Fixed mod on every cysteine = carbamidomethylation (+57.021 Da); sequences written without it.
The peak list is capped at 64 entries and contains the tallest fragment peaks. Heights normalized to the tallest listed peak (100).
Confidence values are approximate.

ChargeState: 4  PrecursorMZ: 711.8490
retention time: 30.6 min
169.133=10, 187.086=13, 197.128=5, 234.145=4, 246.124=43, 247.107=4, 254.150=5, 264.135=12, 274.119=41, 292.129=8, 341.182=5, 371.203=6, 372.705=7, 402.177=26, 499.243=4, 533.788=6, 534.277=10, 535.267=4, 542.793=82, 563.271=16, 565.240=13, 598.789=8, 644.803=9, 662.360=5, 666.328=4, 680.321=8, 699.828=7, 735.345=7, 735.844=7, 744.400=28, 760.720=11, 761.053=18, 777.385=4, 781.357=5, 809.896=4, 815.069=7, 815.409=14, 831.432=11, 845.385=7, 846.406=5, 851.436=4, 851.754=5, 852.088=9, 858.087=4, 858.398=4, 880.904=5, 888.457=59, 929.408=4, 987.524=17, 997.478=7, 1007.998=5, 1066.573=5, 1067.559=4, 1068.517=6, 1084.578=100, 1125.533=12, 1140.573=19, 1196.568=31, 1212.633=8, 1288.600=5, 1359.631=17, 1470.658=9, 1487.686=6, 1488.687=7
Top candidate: SWQYPAVGHTVN(deam)GYAGAPVGSPIYHSK [95%]
Calculated monoisotopic mass: 2843.3667 Da; Mass error: +0.1 ppm; Explained intensity: 71%; Cleavages seen: 15 of 26; From protein: Uncharacterized protein (FEAC_15460, A0A0D8FV03); Observed mass: 2843.367 Da
Assigned peaks:
  234.145 y_2
  371.203 y_3
  744.400 y_6
  372.705 y_6++
  831.432 y_7
  888.457 y_8
  987.524 y_9
  1084.578 y_10
  542.793 y_10++
  1212.633 y_12
  809.896 y_16++
  1140.573 y_23++
  760.720 y_23+++
  815.069 y_24+++
  274.119 b_2
  402.177 b_3
  565.240 b_4
  699.828 b_13++
  781.357 b_14++
  845.385 b_16++
  880.904 b_17++
  1066.573 y_10-H2O
  1067.559 y_10-NH3
  533.788 y_10-H2O++
  246.124 a_2
  169.133 internal PV-CO
  197.128 internal PV
  254.150 internal PVG
  264.135 internal QY-CO
  292.129 internal QY
  341.182 internal PVGS
  761.053 y_23+++ iso1
  815.409 y_24+++ iso1

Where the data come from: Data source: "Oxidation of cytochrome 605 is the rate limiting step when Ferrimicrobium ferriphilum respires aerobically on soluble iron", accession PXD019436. Source organism: Ferrimicrobium acidiphilum DSM 19497. Experimental condition: strain: DSM 19497; material: cells. Proteins were subjected to digestion with trypsin. Mass spectrometer Orbitrap Fusion, fragmentation HCD.